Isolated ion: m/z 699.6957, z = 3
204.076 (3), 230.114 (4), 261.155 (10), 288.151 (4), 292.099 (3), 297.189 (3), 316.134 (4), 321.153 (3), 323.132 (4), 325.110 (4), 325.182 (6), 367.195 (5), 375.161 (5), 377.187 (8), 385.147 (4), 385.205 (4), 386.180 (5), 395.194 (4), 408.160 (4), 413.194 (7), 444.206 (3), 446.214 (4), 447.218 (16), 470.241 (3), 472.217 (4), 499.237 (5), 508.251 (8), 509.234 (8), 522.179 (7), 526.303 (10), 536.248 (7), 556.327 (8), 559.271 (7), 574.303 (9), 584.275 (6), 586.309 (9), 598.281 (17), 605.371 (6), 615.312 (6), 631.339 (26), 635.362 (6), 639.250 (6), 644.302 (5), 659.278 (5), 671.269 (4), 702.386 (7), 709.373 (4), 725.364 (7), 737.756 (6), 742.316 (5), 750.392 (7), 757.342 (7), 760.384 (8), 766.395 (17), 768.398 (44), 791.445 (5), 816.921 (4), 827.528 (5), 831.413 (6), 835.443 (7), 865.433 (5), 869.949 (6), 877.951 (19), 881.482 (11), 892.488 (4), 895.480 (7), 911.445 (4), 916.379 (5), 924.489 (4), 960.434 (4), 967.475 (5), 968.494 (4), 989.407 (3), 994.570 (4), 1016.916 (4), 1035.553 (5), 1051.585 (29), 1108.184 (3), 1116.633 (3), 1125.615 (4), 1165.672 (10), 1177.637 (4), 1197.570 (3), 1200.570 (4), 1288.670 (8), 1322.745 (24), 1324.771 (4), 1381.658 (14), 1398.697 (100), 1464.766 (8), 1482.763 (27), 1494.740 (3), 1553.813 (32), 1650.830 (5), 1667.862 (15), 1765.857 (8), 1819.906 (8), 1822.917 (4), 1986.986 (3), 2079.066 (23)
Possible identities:
* QTISNAC(cam)GTIGLIHAIAN(deam)NK (0.85)
* QTISNAC(cam)GTIGLIHAIANN(deam)K (0.10)
The site of the modification is ambiguous.
Modifications: carbamidomethylation on C7 and deamidation on N18
Calculated mass: 2096.0684 Da
Error: -1.5 ppm
Matched intensity: 41%
Cleavages seen: 13 of 19
Observed mass: 2096.065 Da
Order not shown by the fragments: Q1-T2, G8-I10, A15-I16, A17-N18, N19-K20
Marked peaks (first sequence):
mz,ion
230.114,b2
261.155,y2
325.182,b3-H2O
447.218,y4
526.303,y10²⁺
598.281,b6-NH3
615.312,b6
631.339,y6
725.364,b14-NH3²⁺
757.342,b7-H2O
760.384,b15-H2O²⁺
768.398,y7
816.921,b16-H2O²⁺
877.951,y17²⁺
881.482,y8
916.379,b9-NH3
967.475,b19-NH3²⁺
994.570,y9
1051.585,y10
1322.745,y13
1464.766,y14-H2O
1482.763,y14
1553.813,y15
1650.830,y16-NH3
1667.862,y16
1819.906,b18-NH3

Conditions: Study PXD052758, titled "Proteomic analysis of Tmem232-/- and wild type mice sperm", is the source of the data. Organism(s): Mus musculus. Experimental condition: material: sperm from caudal epididymis; time: 8 weeks old; multiplexed genotypes: Tmem232 knockout and wild type. The peptides result from digestion with trypsin. MS/MS acquired on timsTOF Pro. Multiply charged fragments may be listed at their singly charged m/z, since the data were charge-deconvoluted.